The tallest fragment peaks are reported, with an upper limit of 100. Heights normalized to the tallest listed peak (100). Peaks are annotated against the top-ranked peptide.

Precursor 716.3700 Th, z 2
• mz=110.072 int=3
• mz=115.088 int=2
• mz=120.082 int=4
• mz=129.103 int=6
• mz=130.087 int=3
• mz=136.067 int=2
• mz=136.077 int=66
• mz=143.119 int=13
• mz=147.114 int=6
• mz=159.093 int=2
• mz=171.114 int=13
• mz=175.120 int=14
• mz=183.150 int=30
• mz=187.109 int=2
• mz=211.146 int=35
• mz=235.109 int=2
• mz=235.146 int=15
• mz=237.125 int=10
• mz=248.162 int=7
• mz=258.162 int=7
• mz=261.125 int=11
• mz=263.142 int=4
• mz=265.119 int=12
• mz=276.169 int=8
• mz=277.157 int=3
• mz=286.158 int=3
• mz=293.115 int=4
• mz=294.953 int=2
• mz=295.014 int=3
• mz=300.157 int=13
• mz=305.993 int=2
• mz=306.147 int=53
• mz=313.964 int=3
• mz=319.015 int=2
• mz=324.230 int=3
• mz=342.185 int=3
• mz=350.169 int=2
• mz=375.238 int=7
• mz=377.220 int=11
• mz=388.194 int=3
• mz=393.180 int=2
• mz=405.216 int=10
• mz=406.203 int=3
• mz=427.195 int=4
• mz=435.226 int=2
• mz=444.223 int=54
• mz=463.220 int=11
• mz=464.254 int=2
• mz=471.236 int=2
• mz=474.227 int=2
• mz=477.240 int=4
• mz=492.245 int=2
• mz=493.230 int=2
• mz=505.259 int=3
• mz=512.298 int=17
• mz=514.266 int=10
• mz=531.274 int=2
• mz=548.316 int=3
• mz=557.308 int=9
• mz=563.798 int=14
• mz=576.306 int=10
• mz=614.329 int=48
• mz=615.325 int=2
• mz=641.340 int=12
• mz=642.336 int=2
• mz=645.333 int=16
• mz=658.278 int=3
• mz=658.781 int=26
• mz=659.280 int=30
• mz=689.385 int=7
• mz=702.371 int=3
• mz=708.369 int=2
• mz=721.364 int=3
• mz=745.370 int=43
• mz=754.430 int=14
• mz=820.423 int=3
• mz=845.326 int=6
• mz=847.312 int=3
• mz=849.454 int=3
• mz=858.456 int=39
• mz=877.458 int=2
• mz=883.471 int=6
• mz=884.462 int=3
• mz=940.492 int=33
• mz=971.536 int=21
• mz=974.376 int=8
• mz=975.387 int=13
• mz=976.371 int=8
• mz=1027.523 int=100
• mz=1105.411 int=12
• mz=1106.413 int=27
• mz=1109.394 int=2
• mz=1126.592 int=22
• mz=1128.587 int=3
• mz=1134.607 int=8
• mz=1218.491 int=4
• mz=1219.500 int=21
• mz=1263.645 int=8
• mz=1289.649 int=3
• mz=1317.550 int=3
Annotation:
* 175.120 = y1
* 276.169 = y2
* 375.238 = y3
* 512.298 = y4
* 641.340 = y5
* 754.430 = y6
* 883.471 = y7
* 940.492 = y8
* 1027.523 = y9
* 514.266 = y9^2
* 1126.592 = y10
* 563.798 = y10^2
* 1289.649 = y11
* 645.333 = y11^2
* 306.147 = b3
* 405.216 = b4
* 492.245 = b5
* 505.259 = y9-18^2
* 115.088 = a2
* 377.220 = a4
* 464.254 = a5
* 300.157 = internal GEL
* 110.072 = imm(H)
* 136.077 = imm(Y)
Proposed peptide: AAYVSGELEHVTR, secure, 99%
Mods: none
Calculated mass: 1430.7154 Da
Error: +7.0 ppm
Backbone bonds with an ion: 11 of 12
Protein's organism: Homo sapiens
Precursor neutral mass: 1430.725 Da
Order not shown by the fragments: none

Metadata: Sampled organism(s): Homo sapiens. Peptide fragmentation: HCD.